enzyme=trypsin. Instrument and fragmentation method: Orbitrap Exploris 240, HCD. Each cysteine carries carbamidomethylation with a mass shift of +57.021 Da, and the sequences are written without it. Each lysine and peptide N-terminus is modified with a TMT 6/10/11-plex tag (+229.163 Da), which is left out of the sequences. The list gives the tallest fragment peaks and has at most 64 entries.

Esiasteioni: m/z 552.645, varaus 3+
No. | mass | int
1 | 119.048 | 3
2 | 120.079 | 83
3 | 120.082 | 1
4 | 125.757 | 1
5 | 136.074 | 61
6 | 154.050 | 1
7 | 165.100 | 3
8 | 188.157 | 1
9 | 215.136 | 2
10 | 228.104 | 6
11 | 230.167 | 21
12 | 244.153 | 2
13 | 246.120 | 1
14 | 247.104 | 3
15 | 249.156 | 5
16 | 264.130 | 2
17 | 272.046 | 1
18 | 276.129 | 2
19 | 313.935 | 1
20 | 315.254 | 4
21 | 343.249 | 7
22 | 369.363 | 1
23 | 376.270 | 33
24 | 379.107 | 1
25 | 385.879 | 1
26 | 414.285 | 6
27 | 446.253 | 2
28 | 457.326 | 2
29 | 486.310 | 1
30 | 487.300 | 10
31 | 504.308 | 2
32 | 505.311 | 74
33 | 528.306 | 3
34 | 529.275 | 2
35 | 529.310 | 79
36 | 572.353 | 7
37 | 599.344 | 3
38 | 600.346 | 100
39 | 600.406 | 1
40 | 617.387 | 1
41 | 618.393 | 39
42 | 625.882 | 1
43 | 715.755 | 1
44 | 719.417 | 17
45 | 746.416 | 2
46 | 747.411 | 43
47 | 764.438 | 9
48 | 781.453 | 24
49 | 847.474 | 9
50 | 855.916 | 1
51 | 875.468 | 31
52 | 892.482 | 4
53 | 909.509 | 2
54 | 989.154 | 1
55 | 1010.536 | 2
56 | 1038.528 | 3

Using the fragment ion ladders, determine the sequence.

The precursor, m/z 552.645 with charge state 3+, has neutral mass 1654.913 Da.

Here is the y series, read from the C-terminus and starting from water plus a proton (19.018):
y1 376.270: +357.252 = K(+229.16)
y2 505.311: +129.041 = E
y3 618.393: +113.082 = L/I
y4 781.453: +163.060 = Y
y5 909.509: +128.056 = Q
What is left from the last y ion to MH+: 746.41 = unidentified residues

From the N-terminus, the b series, with one proton (1.007) as its origin:
b1 343.249: +342.242 = L/I with the terminal +229.16
b2 414.285: +71.036 = A
b3 529.310: +115.025 = D
b4 600.346: +71.036 = A
b5 747.411: +147.065 = F
b6 875.468: +128.057 = Q
b7 1038.528: +163.060 = Y
Spacing between the final b ion and MH+ minus water: 599.38 = unidentified residues

LADAFQYIEK matches; calculated mass 1654.934 Da. The mass differences alone cannot distinguish L from I.

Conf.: 0.99
Peak annotations: y1 (376.270), y2 (505.311), y3 (618.393), y4 (781.453), y5 (909.509), b1 (343.249), b2 (414.285), b3 (529.310), b4 (600.346), b5 (747.411), b6 (875.468), b7 (1038.528), y2-H2O (487.300), y2-H2O²⁺ (244.153), y5-NH3 (892.482), y5-H2O²⁺ (446.253), a1 (315.254), a4 (572.353), a5 (719.417), a6 (847.474), a7 (1010.536), internal FQ (276.129), immonium F (120.079), immonium Y (136.074), tag ion (230.167)